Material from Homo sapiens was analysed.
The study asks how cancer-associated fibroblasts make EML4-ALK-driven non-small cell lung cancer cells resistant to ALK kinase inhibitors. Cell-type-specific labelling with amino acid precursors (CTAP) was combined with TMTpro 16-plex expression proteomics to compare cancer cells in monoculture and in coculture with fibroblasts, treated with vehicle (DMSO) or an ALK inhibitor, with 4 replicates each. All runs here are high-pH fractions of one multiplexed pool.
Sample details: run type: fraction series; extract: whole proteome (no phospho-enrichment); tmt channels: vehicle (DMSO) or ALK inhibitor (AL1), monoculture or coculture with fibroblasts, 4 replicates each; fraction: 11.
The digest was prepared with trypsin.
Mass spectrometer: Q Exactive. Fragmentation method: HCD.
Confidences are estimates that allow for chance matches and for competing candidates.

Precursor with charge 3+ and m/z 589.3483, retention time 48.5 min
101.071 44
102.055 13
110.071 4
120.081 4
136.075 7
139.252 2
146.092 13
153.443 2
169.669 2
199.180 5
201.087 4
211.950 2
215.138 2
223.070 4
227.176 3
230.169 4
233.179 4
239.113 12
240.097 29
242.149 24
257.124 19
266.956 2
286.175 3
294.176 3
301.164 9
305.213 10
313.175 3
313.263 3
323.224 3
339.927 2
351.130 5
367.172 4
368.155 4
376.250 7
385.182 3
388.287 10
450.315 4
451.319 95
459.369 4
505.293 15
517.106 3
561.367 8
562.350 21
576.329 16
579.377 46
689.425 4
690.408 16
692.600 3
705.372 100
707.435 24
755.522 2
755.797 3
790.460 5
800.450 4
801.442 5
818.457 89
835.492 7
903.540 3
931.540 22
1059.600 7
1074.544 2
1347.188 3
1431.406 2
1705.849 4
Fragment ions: y1 +K[TMTpro] at 451.319; y2 +Q at 579.377; y3 +Q at 707.435; y4 +Q at 835.492; b1 +[TMTpro]-A at 376.250; b2 +E at 505.293; b3 +A at 576.329; b4 +E at 705.372; b5 +L at 818.457; b6 +L at 931.540; b7 +Q at 1059.600; y2-H2O at 561.367; y2-NH3 at 562.350; y3-H2O at 689.425; y3-NH3 at 690.408; b5-H2O at 800.450; a5 at 790.460; a6 at 903.540; int LL-CO at 199.180; int EA at 201.087; int LL at 227.176; int LQ at 242.149; int QQ at 257.124; int QQQ at 385.182; immonium Q at 101.071; immonium E at 102.055; cleaved tag at 305.213
Ranking:
1. [TMTpro]-AEAELLQQQK[TMTpro]: 99%
Molecular formula: C65[13C]14H134N16[15N]4O24
Theoretical neutral mass: 1765.0231 Da
Error: -0.0 ppm
Explained intensity: 77%
Neutral mass: 1765.023 Da
Order not shown by the fragments: none